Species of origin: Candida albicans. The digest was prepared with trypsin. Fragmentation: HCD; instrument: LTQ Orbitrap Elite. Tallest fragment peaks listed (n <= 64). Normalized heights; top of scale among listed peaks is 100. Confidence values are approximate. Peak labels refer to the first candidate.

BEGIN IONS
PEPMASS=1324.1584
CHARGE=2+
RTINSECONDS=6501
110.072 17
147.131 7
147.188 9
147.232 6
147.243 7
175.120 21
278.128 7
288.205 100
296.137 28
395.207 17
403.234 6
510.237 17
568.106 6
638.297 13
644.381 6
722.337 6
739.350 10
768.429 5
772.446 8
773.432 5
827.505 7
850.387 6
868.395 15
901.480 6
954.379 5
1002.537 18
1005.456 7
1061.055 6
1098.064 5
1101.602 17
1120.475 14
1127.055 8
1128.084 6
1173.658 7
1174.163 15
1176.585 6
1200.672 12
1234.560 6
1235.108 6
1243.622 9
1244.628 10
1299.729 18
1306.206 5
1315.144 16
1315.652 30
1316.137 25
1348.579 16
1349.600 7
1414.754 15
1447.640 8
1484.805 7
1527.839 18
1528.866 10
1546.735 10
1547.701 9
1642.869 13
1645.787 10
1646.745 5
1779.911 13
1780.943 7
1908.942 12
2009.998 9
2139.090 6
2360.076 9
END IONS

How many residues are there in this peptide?
24 residues.

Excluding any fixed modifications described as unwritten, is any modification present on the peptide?
No, nothing to report.

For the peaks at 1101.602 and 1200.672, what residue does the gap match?
The observed gap, 99.070, agrees with the residue mass of valine (V), 99.068.

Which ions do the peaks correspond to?
175.120 is y1, 288.205 is y2, 403.234 is y3, 644.381 is y6, 772.446 is y7, 901.480 is y8, 1002.537 is y9, 1101.602 is y10, 1200.672 is y11, 1299.729 is y12, 1414.754 is y13, 1527.839 is y14, 1642.869 is y15, 1779.911 is y16, 1908.942 is y17, 2009.998 is y18, 1127.055 is y20++, 1176.585 is y21++, 296.137 is b3, 395.207 is b4, 510.237 is b5, 638.297 is b6, 739.350 is b7, 868.395 is b8, 1005.456 is b9, 1120.475 is b10, 1348.579 is b12, 1447.640 is b13, 1546.735 is b14, 1645.787 is b15, 2360.076 is b22, 278.128 is b3-H2O, 850.387 is b8-H2O, 1315.144 is parent-H2O++, 1315.652 is parent-NH3++, 110.072 is immonium H

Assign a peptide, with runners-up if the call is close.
{"ASHVDQTEHDLDVVVTEQGLADLR": 0.99}

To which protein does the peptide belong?
Acetyl-CoA hydrolase (ACH1, P83773), residues 429 to 452.